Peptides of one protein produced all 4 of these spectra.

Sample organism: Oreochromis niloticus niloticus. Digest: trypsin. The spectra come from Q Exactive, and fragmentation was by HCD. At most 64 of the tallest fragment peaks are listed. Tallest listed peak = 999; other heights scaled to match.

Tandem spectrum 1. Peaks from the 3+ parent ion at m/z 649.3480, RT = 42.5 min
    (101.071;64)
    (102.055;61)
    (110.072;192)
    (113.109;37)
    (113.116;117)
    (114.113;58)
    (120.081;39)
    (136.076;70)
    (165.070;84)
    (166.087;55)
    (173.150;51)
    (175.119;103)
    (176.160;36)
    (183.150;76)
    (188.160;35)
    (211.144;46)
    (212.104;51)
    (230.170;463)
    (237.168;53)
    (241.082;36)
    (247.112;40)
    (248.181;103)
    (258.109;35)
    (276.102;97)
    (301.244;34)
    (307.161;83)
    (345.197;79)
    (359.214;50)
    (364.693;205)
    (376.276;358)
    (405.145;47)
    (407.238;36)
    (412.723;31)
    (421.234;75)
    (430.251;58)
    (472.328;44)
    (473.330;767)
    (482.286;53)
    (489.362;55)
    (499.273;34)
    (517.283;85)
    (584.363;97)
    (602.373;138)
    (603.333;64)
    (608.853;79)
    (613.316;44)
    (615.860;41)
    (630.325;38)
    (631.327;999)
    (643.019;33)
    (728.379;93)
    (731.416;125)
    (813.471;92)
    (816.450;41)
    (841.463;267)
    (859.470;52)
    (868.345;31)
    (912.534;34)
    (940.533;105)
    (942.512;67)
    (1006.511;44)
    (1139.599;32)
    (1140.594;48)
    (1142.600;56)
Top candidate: [+229.1629]-EASNPLVM[+15.9949]QEEPK[+229.1629]
Probability correct: 0.99
Runners-up: none in contention
Identified fragments: 101.071 = imm(Q) | 102.055 = imm(E) | 183.150 = int(PL-CO) | 211.144 = int(PL) | 212.104 = int(NP) | 230.170 = tag ion | 237.168 = y2^2 | 247.112 = int(VM[+15.9949]) | 258.109 = int(QE) | 276.102 = int(M[+15.9949]Q) | 359.214 = b1 | 376.276 = y1 | 405.145 = int(M[+15.9949]QE) | 421.234 = y5-H2O^2 | 430.251 = b2 | 473.330 = y2 | 499.273 = b3-H2O | 517.283 = b3 | 584.363 = y3-H2O | 602.373 = y3 | 603.333 = a4 | 613.316 = b4-H2O | 631.327 = b4 | 728.379 = b5 | 731.416 = y4 | 813.471 = a6 | 841.463 = b6 | 859.470 = y5 | 912.534 = a7 | 940.533 = b7 | 942.512 = y6-CH4SO | 1006.511 = y6

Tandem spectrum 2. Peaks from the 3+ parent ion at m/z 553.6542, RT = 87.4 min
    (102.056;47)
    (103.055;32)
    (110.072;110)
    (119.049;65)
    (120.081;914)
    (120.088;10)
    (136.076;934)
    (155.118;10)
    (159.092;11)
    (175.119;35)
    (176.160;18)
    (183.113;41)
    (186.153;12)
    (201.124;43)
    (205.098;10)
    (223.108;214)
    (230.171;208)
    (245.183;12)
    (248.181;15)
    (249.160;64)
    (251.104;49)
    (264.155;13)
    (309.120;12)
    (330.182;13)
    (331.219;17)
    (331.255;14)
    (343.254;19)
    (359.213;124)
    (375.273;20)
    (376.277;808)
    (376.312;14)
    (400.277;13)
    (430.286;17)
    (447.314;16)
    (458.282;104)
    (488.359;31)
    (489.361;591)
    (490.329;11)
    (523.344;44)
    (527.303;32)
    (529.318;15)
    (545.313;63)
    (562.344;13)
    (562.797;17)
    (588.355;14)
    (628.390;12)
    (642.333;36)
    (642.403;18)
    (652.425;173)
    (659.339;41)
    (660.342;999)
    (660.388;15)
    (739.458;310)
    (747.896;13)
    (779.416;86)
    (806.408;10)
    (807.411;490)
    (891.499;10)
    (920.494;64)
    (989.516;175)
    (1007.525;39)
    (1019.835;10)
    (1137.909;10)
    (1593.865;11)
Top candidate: [+229.1629]-EVSDFLSYLK[+229.1629]
Probability correct: 0.99
Runners-up: none in contention
Identified fragments: 102.056 = imm(E) | 120.081 = imm(F) | 136.076 = imm(Y) | 183.113 = int(LS-H2O) | 201.124 = int(LS) | 223.108 = int(SY-CO) | 230.171 = tag ion | 245.183 = y2^2 | 251.104 = int(SY) | 331.219 = a1 | 359.213 = b1 | 376.277 = y1 | 430.286 = a2 | 458.282 = b2 | 489.361 = y2 | 527.303 = b3-H2O | 545.313 = b3 | 642.333 = b4-H2O | 652.425 = y3 | 660.342 = b4 | 739.458 = y4 | 779.416 = a5 | 807.411 = b5 | 920.494 = b6 | 989.516 = b7-H2O | 1007.525 = b7

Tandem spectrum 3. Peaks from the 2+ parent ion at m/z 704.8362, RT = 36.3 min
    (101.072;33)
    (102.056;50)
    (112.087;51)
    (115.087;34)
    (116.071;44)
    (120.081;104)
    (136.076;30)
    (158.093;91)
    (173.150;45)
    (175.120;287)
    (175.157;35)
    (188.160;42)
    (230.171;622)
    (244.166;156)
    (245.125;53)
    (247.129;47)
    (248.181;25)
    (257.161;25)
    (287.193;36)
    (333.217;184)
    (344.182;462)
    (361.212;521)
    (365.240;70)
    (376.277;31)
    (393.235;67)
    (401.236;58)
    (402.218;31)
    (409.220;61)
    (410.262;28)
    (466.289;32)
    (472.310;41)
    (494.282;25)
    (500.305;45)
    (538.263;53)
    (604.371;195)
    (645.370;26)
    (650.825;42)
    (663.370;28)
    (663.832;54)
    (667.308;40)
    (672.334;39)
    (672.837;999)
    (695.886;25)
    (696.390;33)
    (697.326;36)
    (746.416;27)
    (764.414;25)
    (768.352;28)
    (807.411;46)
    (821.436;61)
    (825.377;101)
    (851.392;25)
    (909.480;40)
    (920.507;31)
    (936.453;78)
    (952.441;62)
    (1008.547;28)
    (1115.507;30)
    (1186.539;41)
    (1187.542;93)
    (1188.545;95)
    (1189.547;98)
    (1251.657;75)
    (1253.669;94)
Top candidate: [+229.1629]-YTM[+15.9949]TEEFSR
Probability correct: 0.99
Runners-up: none in contention
Identified fragments: 102.056 = imm(E) | 112.087 = imm(R-NH3) | 120.081 = imm(F) | 136.076 = imm(Y) | 158.093 = y1-NH3 | 175.120 = y1 | 230.171 = tag ion | 245.125 = y2-NH3 | 365.240 = a1 | 393.235 = b1 | 409.220 = y3 | 466.289 = a2 | 494.282 = b2 | 538.263 = y4 | 667.308 = y5 | 672.837 = p-CH4SO^2 | 768.352 = y6 | 807.411 = b5-CH4SO | 851.392 = y7-CH4SO | 936.453 = b6-CH4SO | 952.441 = y8-CH4SO
Likely interfering peptide: [+229.1629]-GNVYTGVSQVR, charge 2, m/z 704.89; its peaks: 401.236 = b2 | 500.305 = b3 | 645.370 = y6 | 663.370 = b4 | 746.416 = y7 | 764.414 = b5 | 821.436 = b6 | 909.480 = y8 | 920.507 = b7 | 1008.547 = y9

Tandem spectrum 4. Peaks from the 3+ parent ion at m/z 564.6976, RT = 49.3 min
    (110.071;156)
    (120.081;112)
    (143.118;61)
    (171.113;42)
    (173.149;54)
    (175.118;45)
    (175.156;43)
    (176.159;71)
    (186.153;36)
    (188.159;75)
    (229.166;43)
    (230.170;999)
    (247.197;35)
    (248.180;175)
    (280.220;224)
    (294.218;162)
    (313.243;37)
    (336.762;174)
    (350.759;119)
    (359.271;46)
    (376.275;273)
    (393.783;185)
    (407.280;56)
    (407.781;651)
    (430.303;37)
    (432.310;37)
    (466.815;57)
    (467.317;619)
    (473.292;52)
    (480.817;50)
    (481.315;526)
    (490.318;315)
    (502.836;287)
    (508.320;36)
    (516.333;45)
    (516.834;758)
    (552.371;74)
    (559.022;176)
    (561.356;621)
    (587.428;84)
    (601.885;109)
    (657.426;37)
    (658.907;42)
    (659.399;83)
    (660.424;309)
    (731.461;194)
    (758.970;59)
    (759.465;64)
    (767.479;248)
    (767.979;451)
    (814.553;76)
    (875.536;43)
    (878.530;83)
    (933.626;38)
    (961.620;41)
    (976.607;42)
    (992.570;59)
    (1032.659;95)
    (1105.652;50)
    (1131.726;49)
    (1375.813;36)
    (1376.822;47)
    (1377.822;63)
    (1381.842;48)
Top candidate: [+229.1629]-K[+229.1629]LNFAVANK[+229.1629]
Probability correct: 0.99
Runners-up: none in contention
Identified fragments: 120.081 = imm(F) | 143.118 = int(AV-CO) | 171.113 = int(AV) | 230.170 = tag ion | 294.218 = b1^2 | 350.759 = b2^2 | 376.275 = y1 | 407.781 = b3^2 | 473.292 = y2-NH3 | 481.315 = b4^2 | 490.318 = y2 | 508.320 = b5-NH3^2 | 516.834 = b5^2 | 559.022 = p-NH3^3 | 561.356 = y3 | 587.428 = b1 | 601.885 = b7^2 | 658.907 = b8^2 | 660.424 = y4 | 731.461 = y5 | 814.553 = b3 | 878.530 = y6 | 933.626 = a4 | 961.620 = b4 | 992.570 = y7 | 1032.659 = b5 | 1105.652 = y8 | 1131.726 = b6

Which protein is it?
Protein disulfide-isomerase (PDIA3, A0A669EG24).

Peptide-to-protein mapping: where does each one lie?
KLNFAVANK (295-303), YTMTEEFSR (334-342), EVSDFLSYLK (470-479), EASNPLVMQEEPK (481-493).

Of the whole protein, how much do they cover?
8% coverage, from 41 of 502 residues.